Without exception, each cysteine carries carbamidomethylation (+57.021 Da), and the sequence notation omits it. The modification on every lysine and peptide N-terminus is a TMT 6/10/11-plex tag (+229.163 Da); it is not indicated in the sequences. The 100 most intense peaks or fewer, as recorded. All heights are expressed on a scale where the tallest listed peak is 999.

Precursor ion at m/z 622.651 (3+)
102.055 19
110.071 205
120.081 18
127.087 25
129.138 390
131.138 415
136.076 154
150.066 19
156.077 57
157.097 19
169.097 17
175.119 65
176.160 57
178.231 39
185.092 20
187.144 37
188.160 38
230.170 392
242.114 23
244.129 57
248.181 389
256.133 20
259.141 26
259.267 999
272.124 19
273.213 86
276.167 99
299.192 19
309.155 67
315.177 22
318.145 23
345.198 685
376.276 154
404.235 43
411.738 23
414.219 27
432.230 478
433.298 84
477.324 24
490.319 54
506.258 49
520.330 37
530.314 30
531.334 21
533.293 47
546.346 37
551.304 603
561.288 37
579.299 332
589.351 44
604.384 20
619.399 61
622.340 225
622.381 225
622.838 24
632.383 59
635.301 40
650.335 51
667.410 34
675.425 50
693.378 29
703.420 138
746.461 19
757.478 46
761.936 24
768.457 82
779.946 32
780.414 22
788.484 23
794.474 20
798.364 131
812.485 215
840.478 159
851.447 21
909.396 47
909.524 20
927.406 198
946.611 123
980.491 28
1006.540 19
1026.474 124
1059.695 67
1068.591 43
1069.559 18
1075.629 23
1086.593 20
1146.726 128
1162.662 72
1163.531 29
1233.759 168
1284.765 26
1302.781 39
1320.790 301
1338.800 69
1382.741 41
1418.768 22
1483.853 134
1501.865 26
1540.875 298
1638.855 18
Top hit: TISTAHVEYETETR
Match probability: 0.99
Other possibilities: none found
Theoretical neutral mass: 1864.9370 Da
Backbone bonds with an ion: 10 of 13
Protein match: Elongation factor Tu (tuf, P33166)
Location: 63-76
Cleavage: one end was not made by the enzyme
Order not shown by the fragments: T1-S3, T11-E12
Marked peaks:
mz,ion
102.055,imm E
110.071,imm H
129.138,reporter ion
131.138,reporter ion
136.076,imm Y
175.119,y1
230.170,whole tag
259.141,y2-NH3
276.167,y2
411.738,b6-H2O(2+)
506.258,y4
531.334,b3
604.384,a4
632.383,b4
635.301,y5
675.425,a5
703.420,b5
798.364,y6
812.485,a6
840.478,b6
909.396,y7-H2O
927.406,y7
1026.474,y8
1068.591,b8
1163.531,y9

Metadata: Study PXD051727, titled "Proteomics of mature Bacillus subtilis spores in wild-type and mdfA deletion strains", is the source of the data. Sample origin: Bacillus subtilis PY79. Proteins were digested with trypsin. MS used: Orbitrap Fusion.